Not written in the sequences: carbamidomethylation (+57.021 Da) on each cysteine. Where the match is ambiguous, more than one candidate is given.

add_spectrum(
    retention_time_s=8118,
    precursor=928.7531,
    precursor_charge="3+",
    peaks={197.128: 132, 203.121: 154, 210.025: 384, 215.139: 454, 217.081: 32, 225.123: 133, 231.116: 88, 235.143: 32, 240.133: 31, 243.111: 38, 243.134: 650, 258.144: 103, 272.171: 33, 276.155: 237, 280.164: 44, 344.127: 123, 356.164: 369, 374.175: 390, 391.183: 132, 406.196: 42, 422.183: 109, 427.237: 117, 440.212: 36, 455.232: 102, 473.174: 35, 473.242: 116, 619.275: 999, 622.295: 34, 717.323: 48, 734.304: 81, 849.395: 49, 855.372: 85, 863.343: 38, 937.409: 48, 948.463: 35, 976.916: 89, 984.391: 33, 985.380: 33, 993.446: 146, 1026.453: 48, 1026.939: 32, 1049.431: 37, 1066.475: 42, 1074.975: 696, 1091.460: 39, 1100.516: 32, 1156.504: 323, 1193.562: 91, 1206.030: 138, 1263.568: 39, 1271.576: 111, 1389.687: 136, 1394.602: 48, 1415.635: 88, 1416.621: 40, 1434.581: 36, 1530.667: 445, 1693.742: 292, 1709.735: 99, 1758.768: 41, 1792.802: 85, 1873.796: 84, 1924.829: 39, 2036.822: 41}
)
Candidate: ELMVYPVNEPMREFWEDPMDEK, probability 99%
Molecular formula: C124H182N28O39S3
Calculated mass: 2783.2281 Da
Precursor mass error: +3.4 ppm
Bonds covered: 13 of 21
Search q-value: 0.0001
Peak labels: internal PV 197.128, internal MV-CO 203.121, a2 215.139, b2-H2O 225.123, internal MV 231.116, b2 243.134, y2-H2O 258.144, y2 276.155, internal DPM 344.127, b3-H2O 356.164, b3 374.175, y3 391.183, internal PVNE 440.212, b4-H2O 455.232, internal EDPM 473.174, b4 473.242, y5 619.275, y6 734.304, y13^2+ 855.372, y7 863.343, y15^2+ 976.916, y16^2+ 1026.453, y8 1049.431, y17-NH3^2+ 1066.475, y17^2+ 1074.975, y18^2+ 1156.504, y19^2+ 1206.030, y20^2+ 1271.576, y13 1709.735

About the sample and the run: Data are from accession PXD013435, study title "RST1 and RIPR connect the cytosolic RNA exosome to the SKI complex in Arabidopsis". Origin (species): Arabidopsis thaliana. Sample conditions: strain: Col-0; material: flower buds. The sample was digested using trypsin. Acquired on Q Exactive.